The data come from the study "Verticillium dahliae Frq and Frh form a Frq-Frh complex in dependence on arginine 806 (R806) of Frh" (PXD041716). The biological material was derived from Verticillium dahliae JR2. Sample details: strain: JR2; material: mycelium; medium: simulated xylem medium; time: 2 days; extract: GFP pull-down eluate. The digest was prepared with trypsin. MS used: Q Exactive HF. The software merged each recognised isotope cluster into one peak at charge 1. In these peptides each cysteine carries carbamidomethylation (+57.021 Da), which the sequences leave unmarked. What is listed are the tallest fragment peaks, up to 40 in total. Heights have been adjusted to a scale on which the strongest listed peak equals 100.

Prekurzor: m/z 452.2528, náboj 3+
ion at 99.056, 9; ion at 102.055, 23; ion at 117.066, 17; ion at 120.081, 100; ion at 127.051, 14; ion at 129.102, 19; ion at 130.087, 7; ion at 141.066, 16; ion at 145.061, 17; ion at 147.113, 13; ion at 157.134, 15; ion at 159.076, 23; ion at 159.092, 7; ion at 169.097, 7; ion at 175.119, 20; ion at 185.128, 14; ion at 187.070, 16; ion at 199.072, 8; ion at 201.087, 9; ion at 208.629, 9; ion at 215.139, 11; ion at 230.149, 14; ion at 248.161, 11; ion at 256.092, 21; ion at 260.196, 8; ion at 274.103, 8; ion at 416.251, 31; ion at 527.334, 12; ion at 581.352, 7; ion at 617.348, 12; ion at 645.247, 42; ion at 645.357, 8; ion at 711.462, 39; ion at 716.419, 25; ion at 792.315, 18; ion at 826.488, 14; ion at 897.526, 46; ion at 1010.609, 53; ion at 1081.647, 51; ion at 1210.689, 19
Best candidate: GSEALADLAVRPR
Certainty: 0.99
Also possible: none
Formula: C57H99N19O19; Cleavages seen: 7 of 12; Protein: Tryptophan--tRNA ligase, cytoplasmic (BJF96_g5397, A0AA45ALC2); Residues: 422-434; Neutral mass: 1353.737 Da; Order not shown by the fragments: G1-S2, L8-P12
Fragment annotation: 102.055 -> immonium E, 117.066 -> a2, 127.051 -> b2-H2O, 145.061 -> b2, 157.134 -> AL-CO internal, 159.076 -> AD-CO internal, 175.119 -> y1, 185.128 -> AL internal, 187.070 -> AD internal, 201.087 -> EA internal, 256.092 -> b3-H2O, 274.103 -> b3, 581.352 -> y5-NH3, 711.462 -> y6, 826.488 -> y7, 897.526 -> y8, 1010.609 -> y9, 1081.647 -> y10, 1210.689 -> y11